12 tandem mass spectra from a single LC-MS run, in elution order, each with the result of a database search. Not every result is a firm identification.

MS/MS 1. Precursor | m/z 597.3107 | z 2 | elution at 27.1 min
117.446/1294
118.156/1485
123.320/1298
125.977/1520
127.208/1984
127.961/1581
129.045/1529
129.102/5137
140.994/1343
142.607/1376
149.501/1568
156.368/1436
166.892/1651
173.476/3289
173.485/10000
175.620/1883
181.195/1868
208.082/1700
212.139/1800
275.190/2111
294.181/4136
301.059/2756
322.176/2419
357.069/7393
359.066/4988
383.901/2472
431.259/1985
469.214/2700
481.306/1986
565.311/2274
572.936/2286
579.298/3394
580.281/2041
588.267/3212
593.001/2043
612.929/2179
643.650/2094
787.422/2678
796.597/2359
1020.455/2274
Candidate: unidentified

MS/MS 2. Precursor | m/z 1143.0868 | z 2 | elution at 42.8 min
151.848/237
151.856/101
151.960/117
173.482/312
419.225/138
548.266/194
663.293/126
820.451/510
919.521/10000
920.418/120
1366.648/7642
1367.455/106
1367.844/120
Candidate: no confident match

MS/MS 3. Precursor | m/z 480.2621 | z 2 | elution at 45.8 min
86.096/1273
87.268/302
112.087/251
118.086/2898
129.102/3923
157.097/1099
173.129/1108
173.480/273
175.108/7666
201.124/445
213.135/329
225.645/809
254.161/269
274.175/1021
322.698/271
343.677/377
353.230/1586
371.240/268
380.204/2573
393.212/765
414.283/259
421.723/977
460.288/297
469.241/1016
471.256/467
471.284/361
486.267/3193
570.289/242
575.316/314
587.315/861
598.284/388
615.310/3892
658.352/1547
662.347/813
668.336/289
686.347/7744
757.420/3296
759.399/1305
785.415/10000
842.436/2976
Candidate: RTLDEAVGV
Estimated confidence: 95%
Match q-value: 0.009; Source protein: Bridge-like lipid transfer protein family member 2 (BLTP2, Q14667); Organism: Homo sapiens
Ions assigned: 86.096 = imm. L/I, 112.087 = imm. R-17, 118.086 = y1, 157.097 = y2-18, 175.108 = y2, 274.175 = y3, 343.677 = b6^2, 353.230 = b3-18, 371.240 = b3, 393.212 = b7^2, 421.723 = b8^2, 469.241 = b4-17, 471.256 = precursor-18^2, 486.267 = b4, 587.315 = a5, 598.284 = b5-17, 615.310 = b5, 658.352 = a6, 668.336 = b6-18, 686.347 = b6, 757.420 = a7, 785.415 = b7, 842.436 = b8

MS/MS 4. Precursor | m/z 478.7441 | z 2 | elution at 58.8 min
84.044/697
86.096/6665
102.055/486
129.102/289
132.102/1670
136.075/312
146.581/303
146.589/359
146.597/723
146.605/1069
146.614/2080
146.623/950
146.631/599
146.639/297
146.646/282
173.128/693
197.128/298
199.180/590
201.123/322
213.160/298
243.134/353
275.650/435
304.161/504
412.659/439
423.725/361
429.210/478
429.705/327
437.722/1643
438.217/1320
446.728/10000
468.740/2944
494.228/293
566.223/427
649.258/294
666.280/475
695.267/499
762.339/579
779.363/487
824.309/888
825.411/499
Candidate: no reliable match

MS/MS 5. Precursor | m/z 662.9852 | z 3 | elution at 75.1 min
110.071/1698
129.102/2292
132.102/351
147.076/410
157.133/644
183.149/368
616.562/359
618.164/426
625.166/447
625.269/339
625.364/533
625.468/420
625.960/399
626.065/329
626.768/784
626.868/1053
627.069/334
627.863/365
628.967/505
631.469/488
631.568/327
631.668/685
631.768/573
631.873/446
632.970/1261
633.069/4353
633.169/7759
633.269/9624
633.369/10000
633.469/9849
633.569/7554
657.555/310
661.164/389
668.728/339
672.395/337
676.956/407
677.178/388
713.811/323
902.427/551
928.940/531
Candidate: no peptide assigned

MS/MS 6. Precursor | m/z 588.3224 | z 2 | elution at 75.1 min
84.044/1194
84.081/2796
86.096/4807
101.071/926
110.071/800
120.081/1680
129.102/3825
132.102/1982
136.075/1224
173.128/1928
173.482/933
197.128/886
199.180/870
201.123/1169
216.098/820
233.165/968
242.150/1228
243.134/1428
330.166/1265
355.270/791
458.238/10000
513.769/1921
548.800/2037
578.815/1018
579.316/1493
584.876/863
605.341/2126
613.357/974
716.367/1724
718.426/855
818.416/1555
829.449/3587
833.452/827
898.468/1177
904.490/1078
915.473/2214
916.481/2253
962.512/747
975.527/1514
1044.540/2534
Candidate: KLIEECISQI
Estimated confidence: 98%
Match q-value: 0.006; Source protein: Protein diaphanous homolog 1 (DIAPH1, O60610); Organism: Homo sapiens
Ions assigned: 84.044 = imm. E-18, 84.081 = imm. K-17, 86.096 = imm. L/I, 101.071 = imm. Q, 132.102 = y1, 242.150 = y2-18, 243.134 = y2-17, 330.166 = y3-17, 355.270 = b3, 513.769 = b9-18^2, 579.316 = precursor-18^2, 613.357 = b5, 716.367 = b6, 829.449 = b7, 898.468 = b8-18, 916.481 = b8, 1044.540 = b9

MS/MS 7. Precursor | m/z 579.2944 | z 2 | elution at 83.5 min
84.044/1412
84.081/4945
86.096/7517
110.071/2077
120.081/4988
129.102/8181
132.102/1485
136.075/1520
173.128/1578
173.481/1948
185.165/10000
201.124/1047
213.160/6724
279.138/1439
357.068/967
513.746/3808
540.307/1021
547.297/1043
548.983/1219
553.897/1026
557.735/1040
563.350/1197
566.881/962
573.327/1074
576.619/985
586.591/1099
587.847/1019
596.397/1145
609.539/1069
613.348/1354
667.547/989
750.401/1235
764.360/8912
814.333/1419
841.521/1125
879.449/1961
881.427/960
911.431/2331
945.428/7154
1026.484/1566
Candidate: VLMKFMEM[+15.9949]L
Estimated confidence: 75%
Ions assigned: 84.044 = imm. E-18, 84.081 = imm. K-17, 86.096 = imm. L/I, 120.081 = imm. F, 132.102 = y1, 185.165 = a2, 213.160 = b2, 279.138 = y2, 513.746 = b8^2, 547.297 = precursor-64^2, 750.401 = b6, 879.449 = b7, 881.427 = y7-64, 945.428 = y7, 1026.484 = b8

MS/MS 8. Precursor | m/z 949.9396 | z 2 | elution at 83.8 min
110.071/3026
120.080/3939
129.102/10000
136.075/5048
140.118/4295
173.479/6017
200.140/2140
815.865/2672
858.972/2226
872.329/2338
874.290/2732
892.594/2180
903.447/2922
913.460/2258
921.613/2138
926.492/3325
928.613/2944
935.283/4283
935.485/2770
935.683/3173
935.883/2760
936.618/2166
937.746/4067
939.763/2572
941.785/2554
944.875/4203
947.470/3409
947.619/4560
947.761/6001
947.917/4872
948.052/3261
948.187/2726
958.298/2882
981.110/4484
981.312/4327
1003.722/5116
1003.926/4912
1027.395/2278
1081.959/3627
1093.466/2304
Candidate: unidentified

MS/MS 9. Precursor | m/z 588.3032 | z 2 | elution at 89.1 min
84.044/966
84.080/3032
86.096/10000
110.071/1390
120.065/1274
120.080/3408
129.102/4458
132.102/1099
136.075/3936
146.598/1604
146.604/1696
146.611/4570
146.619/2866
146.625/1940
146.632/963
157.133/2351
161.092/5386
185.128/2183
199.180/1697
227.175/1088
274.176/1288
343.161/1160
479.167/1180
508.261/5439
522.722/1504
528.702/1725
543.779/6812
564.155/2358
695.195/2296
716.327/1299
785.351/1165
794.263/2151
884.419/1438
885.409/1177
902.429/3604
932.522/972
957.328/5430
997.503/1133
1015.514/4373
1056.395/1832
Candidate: ILNDMESVLAA
Estimated confidence: 90%
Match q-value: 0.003; Source protein: Transcriptional coactivator YAP1 (YAP1, P46937); Organism: Homo sapiens
Ions assigned: 84.044 = imm. E-18, 86.096 = imm. L/I, 161.092 = y2, 199.180 = a2, 227.175 = b2, 274.176 = y3, 343.161 = int LND, 716.327 = b6, 785.351 = b7-18, 884.419 = b8-18, 885.409 = b8-17, 902.429 = b8, 997.503 = b9-18, 1015.514 = b9

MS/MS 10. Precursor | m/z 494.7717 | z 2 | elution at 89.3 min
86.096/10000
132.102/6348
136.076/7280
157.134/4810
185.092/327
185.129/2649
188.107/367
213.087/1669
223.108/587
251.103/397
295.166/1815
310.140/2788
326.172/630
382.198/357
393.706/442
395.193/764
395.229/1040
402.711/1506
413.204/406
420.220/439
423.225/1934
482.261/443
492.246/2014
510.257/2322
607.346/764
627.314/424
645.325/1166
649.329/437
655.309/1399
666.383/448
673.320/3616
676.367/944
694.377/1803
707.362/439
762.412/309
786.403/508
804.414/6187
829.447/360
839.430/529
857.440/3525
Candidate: ALPPDLSYI
Estimated confidence: 95%
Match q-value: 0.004; Source protein: Cytochrome c1, heme protein, mitochondrial (CYC1, P08574); Organism: Homo sapiens
Ions assigned: 86.096 = imm. L/I, 132.102 = y1, 136.076 = imm. Y, 157.134 = a2, 185.092 = int PD-28, 185.129 = b2, 213.087 = int PD, 223.108 = int SY-28, 251.103 = int SY, 295.166 = y2, 310.140 = int PPD, 326.172 = int PDL, 382.198 = y3, 413.204 = int PDLS, 423.225 = int LPPD, 510.257 = int PPDLS, 607.346 = b6, 666.383 = a7, 673.320 = int PPDLSY, 676.367 = b7-18, 694.377 = b7, 707.362 = y6, 786.403 = y7-18, 804.414 = y7, 829.447 = a8, 839.430 = b8-18, 857.440 = b8

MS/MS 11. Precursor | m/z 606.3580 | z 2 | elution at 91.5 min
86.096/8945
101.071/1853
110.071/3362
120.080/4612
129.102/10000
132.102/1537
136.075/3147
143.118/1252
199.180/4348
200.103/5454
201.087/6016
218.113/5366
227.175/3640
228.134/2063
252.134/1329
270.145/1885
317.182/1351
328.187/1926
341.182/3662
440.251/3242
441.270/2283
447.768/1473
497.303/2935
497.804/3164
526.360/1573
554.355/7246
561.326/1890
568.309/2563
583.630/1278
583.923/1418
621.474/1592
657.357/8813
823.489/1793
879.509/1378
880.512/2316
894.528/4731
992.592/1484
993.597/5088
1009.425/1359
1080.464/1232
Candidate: unknown
Some peaks fit a peptide that may have been co-isolated: LLLDVPTAAVQA (2+, m/z 605.86): 218.113 = y2, 227.175 = b2, 317.182 = y3, 554.355 = b5, 657.357 = y7, 823.489 = b8, 894.528 = b9, 993.597 = b10

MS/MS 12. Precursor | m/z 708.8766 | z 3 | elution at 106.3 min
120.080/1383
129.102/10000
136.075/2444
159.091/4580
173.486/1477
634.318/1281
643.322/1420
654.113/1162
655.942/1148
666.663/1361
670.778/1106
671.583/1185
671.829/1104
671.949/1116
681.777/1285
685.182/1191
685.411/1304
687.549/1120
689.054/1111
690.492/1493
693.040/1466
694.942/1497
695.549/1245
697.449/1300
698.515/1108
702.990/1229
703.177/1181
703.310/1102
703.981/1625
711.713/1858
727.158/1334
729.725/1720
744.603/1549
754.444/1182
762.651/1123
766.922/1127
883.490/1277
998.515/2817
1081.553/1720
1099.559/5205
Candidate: unidentified

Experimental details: Sample organism: Homo sapiens. Experimental condition: run type: fraction series; strain: SK-N-MC expressing HLA-A*02:01; material: cells; health: Ewing sarcoma; treatment: interferon gamma; dose: 100 IU/mL; time: 24 h; extract: HLA class I peptides (bb7.2 immunoprecipitation); fraction: 5. Measurement was carried out with no protease digestion. The spectra come from Orbitrap Fusion, and fragmentation was by HCD.